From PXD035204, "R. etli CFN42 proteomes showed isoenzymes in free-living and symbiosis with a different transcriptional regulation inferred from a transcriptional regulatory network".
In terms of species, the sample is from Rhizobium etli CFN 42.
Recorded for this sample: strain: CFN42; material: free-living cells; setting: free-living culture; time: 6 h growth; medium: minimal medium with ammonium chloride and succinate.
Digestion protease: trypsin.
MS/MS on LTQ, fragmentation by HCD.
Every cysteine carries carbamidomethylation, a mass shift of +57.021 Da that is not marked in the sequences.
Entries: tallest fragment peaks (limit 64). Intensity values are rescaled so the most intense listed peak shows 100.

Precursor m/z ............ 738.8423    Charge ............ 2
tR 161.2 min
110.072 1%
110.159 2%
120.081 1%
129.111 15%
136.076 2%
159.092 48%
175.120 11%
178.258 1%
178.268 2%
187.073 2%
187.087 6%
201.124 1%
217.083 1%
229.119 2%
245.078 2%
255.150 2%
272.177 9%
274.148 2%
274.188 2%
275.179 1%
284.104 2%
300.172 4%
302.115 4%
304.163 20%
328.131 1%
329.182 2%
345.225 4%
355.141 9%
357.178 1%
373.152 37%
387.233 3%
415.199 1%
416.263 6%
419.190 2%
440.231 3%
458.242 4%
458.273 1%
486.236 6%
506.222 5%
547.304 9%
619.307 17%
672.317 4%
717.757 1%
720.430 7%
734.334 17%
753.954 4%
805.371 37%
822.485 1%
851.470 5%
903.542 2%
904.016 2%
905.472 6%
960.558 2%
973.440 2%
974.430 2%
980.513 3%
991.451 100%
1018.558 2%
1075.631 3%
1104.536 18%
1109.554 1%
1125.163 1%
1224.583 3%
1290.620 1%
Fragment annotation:
159.09 W immonium
175.12 y1
187.07 b2
201.12 internal LS
217.08 internal DE-CO
229.12 internal DL
245.08 internal DE
272.18 internal WI-CO
300.17 internal WI
302.12 internal DW
304.16 y2
355.14 b3-H2O
373.15 b3
415.20 internal DWI
419.19 y3
458.24 a4
486.24 b4
506.22 y4
619.31 y5
672.32 b5
734.33 y6
805.37 y7
973.44 y8-H2O
974.43 y8-NH3
991.45 y8
1104.54 y9
1290.62 y10
Matches: {"ADWIWADLSDER": 0.99}
Modifications: none; Formula: C66H93N17O22; Monoisotopic mass: 1475.6681 Da; Share of listed intensity explained: 76%; Protein: Probable 3-oxoacyl-[acyl-carrier-protein] reductase protein (RHE_CH01307, Q2KAM4); Organism: Rhizobium etli; Measured neutral mass: 1475.670 Da; Order taken from the database: A1-D2